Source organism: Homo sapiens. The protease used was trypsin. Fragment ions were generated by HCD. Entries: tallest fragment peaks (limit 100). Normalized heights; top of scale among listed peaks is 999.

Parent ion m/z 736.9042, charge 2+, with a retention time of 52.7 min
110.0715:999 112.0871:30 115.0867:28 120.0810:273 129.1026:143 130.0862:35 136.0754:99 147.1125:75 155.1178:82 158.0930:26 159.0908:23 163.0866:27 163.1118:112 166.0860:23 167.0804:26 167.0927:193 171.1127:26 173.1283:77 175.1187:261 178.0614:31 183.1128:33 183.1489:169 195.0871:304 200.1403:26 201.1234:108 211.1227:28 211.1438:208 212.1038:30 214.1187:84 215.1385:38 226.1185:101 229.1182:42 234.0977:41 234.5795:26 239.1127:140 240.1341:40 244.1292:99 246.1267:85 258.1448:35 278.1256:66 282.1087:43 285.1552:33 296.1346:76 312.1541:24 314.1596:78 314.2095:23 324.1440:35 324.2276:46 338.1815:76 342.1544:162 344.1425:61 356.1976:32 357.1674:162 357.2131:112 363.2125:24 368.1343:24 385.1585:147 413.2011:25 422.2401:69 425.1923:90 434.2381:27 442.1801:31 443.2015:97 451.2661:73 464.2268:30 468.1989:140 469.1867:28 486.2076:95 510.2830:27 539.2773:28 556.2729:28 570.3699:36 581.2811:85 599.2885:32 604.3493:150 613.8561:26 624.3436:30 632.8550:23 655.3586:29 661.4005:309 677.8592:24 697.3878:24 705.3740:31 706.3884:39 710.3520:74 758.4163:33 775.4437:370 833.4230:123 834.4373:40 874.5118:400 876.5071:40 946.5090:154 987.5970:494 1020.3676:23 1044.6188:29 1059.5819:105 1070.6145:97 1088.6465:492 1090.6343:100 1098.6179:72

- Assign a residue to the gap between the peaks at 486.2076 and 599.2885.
  Gap of 113.0809 observed, consistent with residue mass 113.0841 for leucine or isoleucine (L/I).

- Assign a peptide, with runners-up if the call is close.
  (+43.01)-FGHTLVNPLLYR (confidence 0.99)

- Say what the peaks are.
  110.0715 imm H
112.0871 imm R-NH3
120.0810 imm F
136.0754 imm Y
158.0930 y1-NH3
163.0866 a1
167.0927 int. GH-CO
175.1187 y1
183.1489 int. PL-CO
195.0871 int. GH
211.1438 int. PL
212.1038 int. NP
214.1187 int. VN
215.1385 int. TL
239.1127 int. HT
278.1256 int. GHT-H2O
296.1346 int. GHT
324.2276 int. PLL
338.1815 y2
357.1674 a3
385.1585 b3
434.2381 y3-NH3
451.2661 y3
468.1989 b4-H2O
486.2076 b4
581.2811 b5-H2O
599.2885 b5
604.3493 y10-H2O 2+
632.8550 y11-H2O 2+
661.4005 y5
758.4163 y6-NH3
775.4437 y6
874.5118 y7
987.5970 y8
1088.6465 y9

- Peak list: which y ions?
  y1, y2, y3, y5, y6, y7, y8 and y9.

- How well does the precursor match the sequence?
  theoretical_mz=736.9041; error=+0.2 ppm.

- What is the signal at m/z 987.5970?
  m/z 987.5970 is assigned as y8, that is, the last 8 residues (LVNPLLYR), charge 1+.

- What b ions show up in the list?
  b3, b4 and b5.